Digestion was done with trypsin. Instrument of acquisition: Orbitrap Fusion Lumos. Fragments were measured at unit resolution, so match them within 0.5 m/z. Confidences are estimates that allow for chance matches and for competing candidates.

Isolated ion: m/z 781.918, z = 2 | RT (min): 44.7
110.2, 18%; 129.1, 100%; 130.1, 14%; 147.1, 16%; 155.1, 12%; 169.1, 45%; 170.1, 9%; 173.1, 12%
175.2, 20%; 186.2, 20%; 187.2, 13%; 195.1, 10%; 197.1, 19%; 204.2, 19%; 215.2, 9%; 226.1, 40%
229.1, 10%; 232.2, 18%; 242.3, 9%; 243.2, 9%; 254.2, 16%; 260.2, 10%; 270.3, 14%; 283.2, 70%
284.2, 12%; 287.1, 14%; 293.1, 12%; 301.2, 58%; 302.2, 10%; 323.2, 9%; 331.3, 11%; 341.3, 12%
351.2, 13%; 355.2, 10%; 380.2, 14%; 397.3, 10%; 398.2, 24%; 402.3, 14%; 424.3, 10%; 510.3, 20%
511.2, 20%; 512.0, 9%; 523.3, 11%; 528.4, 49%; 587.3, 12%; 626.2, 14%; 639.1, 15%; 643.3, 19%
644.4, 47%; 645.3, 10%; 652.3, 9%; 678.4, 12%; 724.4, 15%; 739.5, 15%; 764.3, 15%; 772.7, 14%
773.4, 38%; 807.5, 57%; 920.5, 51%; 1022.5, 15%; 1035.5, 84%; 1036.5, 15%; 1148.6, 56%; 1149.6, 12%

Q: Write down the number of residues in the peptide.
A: 14 residues in total.

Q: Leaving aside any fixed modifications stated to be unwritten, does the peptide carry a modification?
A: Yes, carbamidomethylation on K10.

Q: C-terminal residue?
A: It is arginine (R).

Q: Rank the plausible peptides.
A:
* DGNKLDLYGK[+57.0215]AVGR 90%

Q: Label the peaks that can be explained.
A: 155.1 is b2-H2O; 173.1 is b2; 175.2 is y1; 215.2 is y2-NH3; 232.2 is y2; 287.1 is b3; 331.3 is y3; 398.2 is b4-NH3; 402.3 is y4; 510.3 is b5-H2O; 511.2 is b5-NH3; 512.0 is b5-NH3 iso1; 528.4 is b5; 587.3 is y5; 626.2 is b6-NH3; 639.1 is y11²⁺; 643.3 is b6; 644.4 is y6; 645.3 is y6 iso1; 724.4 is y13²⁺; 739.5 is b7-NH3; 773.4 is precursor-H2O²⁺; 807.5 is y7; 920.5 is y8; 1035.5 is y9; 1036.5 is y9 iso1; 1148.6 is y10; 1149.6 is y10 iso1

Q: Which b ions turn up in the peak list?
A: b2, b3, b5 and b6.